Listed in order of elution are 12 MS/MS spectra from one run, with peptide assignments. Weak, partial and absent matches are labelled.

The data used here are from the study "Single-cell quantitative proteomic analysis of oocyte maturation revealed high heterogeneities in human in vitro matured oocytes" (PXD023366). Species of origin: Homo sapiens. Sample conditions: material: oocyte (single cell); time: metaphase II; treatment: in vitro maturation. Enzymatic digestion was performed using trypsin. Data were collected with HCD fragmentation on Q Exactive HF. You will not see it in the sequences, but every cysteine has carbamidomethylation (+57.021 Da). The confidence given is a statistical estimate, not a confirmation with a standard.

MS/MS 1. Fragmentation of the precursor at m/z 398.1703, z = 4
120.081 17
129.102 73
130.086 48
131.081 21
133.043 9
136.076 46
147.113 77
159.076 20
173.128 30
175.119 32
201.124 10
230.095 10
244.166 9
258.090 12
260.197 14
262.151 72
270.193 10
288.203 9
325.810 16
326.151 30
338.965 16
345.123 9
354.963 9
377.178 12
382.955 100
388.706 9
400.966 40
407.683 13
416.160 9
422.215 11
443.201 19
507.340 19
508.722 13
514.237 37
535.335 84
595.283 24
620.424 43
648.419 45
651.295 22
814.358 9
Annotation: 131.081: a2; 133.043: Imm-C(cam); 136.076: Imm-Y; 159.076: b2; 175.119: y1; 262.151: y2; 326.151: y5²⁺; 345.123: int(SPC); 377.178: y3; 407.683: y6²⁺; 416.160: b4; 443.201: y7²⁺; 508.722: y8²⁺; 514.237: y4; 651.295: y5; 814.358: y6
First choice: ASPCSAMAYHHDSR
Certainty: 0.99
Bond coverage: 10 of 13
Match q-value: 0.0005
Peptide ends: one end was not made by the enzyme
Order not shown by the fragments: A1-S2, P3-C4, S5-A6

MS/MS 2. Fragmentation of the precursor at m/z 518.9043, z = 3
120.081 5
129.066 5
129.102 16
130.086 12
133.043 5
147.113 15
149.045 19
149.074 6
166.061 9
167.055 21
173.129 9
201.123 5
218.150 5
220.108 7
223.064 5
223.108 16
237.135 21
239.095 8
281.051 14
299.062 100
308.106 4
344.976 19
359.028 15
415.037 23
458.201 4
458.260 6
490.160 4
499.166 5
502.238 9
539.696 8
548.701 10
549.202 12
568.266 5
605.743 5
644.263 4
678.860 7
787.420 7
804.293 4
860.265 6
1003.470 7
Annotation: 120.081: Imm-F; 129.102: y1-H2O; 130.086: y1-NH3; 133.043: Imm-C(cam); 147.113: y1; 502.238: y9²⁺; 1003.470: y9
First choice: MCFIPTDDKNEGK
Certainty: 0.60

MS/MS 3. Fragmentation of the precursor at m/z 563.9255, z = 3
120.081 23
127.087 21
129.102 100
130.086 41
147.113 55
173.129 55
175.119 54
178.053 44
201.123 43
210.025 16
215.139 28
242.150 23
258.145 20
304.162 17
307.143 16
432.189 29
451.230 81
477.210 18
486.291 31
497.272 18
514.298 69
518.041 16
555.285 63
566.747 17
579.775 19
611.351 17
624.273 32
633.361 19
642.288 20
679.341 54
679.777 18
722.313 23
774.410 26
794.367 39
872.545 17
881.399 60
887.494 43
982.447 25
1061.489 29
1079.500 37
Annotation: 129.102: y1-H2O; 130.086: y1-NH3; 147.113: y1; 173.129: a2; 201.123: b2; 307.143: y2; 566.747: y9²⁺; 679.777: y11-H2O²⁺; 722.313: y6
First choice: LSLEN[Deamidated]CHLTEANCK
Certainty: 0.85
Bond coverage: 5 of 13
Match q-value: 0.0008
Order not shown by the fragments: L1-S2, L3-N5, C6-L8, T9-N12

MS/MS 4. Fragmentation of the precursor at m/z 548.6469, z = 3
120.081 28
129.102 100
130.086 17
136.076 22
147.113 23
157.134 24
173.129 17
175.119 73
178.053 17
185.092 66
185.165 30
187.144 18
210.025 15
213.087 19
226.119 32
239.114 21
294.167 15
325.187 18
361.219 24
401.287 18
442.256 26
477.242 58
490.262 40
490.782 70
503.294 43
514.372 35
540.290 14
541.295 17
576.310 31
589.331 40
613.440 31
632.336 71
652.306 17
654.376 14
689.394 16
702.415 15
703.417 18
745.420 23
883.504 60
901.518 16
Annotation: 157.134: a2; 175.119: y1; 503.294: y4; 632.336: y5; 745.420: y6
First choice: AIKPSVEATLESIQR isolated at M+2
Certainty: 0.90
Bond coverage: 4 of 14
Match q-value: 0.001
Order not shown by the fragments: A1-T9, S12-Q14

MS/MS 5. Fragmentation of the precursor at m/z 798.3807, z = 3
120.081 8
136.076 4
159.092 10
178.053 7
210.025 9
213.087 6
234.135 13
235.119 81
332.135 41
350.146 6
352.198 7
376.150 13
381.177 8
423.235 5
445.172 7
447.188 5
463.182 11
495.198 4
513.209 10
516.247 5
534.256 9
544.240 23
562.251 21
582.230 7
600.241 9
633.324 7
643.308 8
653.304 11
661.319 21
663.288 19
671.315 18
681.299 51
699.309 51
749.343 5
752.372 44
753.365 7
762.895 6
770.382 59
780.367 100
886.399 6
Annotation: 159.092: Imm-W; 352.198: b3; 653.304: b5; 749.343: y7; 762.895: y14²⁺; 886.399: y8
First choice: TLHWDTDPSVLQ[Deamidated]LHSDSDLGR
Certainty: 0.60

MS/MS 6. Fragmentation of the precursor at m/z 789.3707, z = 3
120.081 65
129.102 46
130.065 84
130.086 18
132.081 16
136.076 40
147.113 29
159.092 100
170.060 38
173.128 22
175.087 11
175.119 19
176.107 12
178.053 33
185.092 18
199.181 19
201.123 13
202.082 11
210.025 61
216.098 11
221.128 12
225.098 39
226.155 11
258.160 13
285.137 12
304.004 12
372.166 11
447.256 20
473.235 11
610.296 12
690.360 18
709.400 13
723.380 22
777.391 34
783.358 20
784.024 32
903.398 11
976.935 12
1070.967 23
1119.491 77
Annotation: 120.081: Imm-F; 136.076: Imm-Y; 175.119: y1; 226.155: b2; 610.296: y5; 723.380: y6; 783.358: prec-H2O³⁺; 903.398: y15²⁺; 976.935: y16²⁺; 1070.967: y18²⁺; 1119.491: y19²⁺
First choice: KPGMFFNPEESELDLTYGNR and a sodium ion in place of a proton (+21.982 Da), position not fixed by the fragments
Certainty: 0.40

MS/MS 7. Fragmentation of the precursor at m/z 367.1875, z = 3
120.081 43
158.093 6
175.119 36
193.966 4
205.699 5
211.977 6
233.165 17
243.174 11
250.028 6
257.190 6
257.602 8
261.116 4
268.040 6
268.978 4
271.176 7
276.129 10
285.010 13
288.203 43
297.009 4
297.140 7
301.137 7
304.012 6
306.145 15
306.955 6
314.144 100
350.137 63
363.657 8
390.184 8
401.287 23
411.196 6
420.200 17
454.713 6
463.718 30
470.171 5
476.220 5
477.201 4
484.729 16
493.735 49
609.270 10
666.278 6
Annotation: 120.081: Imm-F; 158.093: y1-NH3; 175.119: y1; 233.165: a2; 271.176: y2-NH3; 288.203: y2; 363.657: y6²⁺; 401.287: y3; 411.196: y7-H2O²⁺; 420.200: y7²⁺; 484.729: y8-H2O²⁺; 493.735: y8²⁺
First choice: LFLDGDILR and a calcium ion in place of two protons (+37.947 Da), position not fixed by the fragments
Certainty: 0.90

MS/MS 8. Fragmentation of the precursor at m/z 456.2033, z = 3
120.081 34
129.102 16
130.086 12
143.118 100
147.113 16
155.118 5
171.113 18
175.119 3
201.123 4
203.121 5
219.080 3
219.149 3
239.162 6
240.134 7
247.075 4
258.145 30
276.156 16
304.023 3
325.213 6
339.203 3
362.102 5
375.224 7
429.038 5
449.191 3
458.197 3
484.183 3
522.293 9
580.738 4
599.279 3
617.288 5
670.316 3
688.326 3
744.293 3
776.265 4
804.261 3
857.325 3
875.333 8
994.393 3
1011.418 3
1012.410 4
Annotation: no ion series assigned
First choice: not identified

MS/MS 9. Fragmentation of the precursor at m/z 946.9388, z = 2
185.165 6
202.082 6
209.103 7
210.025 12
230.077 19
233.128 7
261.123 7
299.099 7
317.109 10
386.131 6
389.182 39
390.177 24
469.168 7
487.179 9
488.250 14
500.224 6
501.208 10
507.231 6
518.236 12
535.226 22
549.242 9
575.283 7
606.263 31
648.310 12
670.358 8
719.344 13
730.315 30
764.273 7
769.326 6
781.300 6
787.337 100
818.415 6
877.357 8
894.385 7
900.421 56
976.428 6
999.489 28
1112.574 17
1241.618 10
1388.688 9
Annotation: 202.082: a2; 209.103: int(HA); 230.077: b2; 299.099: b3-H2O; 317.109: b3; 386.131: b4-H2O; 390.177: y3; 487.179: b5-H2O; 500.224: y4-H2O; 501.208: y4-NH3; 518.236: y4; 549.242: int(PDQHA); 730.315: y6; 764.273: b7-NH3; 769.326: y7-H2O; 781.300: b7; 787.337: y7; 877.357: b8-NH3; 894.385: b8; 900.421: y8; 976.428: b9-NH3; 999.489: y9; 1112.574: y10; 1241.618: y11; 1388.688: y12
First choice: DNSSTFELVLGPDQHAY
Certainty: 0.99
Bond coverage: 11 of 16
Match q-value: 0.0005
Peptide ends: one end was not made by the enzyme
Order not shown by the fragments: D1-N2, S4-T5, P12-D13, H15-Y17

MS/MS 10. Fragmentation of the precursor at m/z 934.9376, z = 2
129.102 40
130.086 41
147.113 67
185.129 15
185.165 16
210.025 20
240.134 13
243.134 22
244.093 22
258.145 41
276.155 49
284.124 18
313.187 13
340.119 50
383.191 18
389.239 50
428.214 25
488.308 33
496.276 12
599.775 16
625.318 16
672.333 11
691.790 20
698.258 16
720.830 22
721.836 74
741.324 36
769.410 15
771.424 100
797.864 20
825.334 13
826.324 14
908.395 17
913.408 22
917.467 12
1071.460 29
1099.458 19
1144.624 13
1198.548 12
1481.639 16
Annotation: 129.102: y1-H2O; 130.086: y1-NH3; 147.113: y1; 185.129: b2; 243.134: int(LE); 258.145: y2-H2O; 276.155: y2; 284.124: int(PGE); 313.187: b3; 383.191: int(PGEV); 389.239: y3; 488.308: y4; 496.276: int(PGEVL); 625.318: int(PGEVLE); 771.424: y7; 917.467: y8-NH3; 1144.624: y10
First choice: LAQDPFPLYPGEVLEK, carrying an iron(III) ion in place of three protons (+52.911 Da) at an undetermined site
Certainty: 0.90

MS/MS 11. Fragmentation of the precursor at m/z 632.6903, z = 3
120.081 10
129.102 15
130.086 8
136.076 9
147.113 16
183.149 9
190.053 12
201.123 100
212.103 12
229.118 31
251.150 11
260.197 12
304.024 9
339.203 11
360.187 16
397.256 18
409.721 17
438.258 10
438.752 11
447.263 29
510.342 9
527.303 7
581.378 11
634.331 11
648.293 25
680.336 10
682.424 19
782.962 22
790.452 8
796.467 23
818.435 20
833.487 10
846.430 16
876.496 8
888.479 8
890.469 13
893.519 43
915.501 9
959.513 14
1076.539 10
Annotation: 129.102: y1-H2O; 130.086: y1-NH3; 147.113: y1; 260.197: y2; 339.203: int(PLQ); 397.256: y3; 438.258: y8-H2O²⁺; 438.752: y8-NH3²⁺; 447.263: y8²⁺; 510.342: y4; 581.378: y5; 634.331: int(PNTALH); 682.424: y6; 796.467: y7; 876.496: y8-NH3; 893.519: y8
First choice: DITPLQVVLPNTALHLK with an aluminium ion in place of three protons (+23.958 Da) (unlocalised)
Certainty: 0.90

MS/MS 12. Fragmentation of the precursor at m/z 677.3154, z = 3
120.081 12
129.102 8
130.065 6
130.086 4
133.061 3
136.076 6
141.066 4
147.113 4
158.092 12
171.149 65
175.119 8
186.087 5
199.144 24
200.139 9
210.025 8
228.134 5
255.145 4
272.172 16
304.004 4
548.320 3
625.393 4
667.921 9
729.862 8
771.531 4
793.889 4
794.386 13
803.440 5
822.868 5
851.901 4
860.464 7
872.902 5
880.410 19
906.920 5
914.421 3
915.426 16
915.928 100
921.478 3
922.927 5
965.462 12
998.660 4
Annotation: no ion series assigned
First choice: unknown